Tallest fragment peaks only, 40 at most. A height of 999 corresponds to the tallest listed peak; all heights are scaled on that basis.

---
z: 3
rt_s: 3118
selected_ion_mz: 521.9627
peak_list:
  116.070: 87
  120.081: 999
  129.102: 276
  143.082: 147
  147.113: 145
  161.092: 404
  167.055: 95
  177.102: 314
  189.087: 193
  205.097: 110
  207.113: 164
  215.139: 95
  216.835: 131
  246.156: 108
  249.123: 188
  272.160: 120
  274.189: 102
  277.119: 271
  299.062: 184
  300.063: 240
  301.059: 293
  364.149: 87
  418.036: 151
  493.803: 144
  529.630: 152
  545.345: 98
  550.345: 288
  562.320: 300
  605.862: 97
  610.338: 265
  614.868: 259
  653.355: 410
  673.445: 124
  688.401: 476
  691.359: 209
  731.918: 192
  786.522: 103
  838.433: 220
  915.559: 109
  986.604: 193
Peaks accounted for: 147.113: y1 | 545.345: y4 | 673.445: y5 | 786.522: y6 | 915.559: y7 | 986.604: y8 | 493.803: y8^2+ | 550.345: y9^2+ | 614.868: y10^2+ | 688.401: y11^2+ | 731.918: y12^2+ | 189.087: b2 | 129.102: y1-H2O | 605.862: y10-H2O^2+ | 161.092: a2 | 249.123: int FE-CO | 277.119: int FE | 364.149: int SFE | 120.081: imm(F)
Top hit: TSFEIAELKERLK [firm]
Modifications: none | Share of listed intensity explained: 54% | Backbone bonds with an ion: 10 of 12 | Protein match: YEATS domain-containing protein 4 (Yeats4, Q9CR11) | Location: 190-202 | Taxon: Mus musculus

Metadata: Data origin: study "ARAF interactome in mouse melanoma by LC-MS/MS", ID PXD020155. The sample is from Mus musculus. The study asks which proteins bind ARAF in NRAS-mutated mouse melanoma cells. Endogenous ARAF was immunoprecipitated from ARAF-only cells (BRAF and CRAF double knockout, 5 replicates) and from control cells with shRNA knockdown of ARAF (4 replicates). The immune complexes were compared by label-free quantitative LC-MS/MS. Sample conditions: strain: NRAS-mutated mouse melanoma cells; material: cultured melanoma cells; medium: HAM F-12 with 10% fetal bovine serum; extract: anti-ARAF immunoprecipitation, on-bead tryptic digest. The protease here was trypsin. The spectra come from Q Exactive HF-X, and fragmentation was by HCD.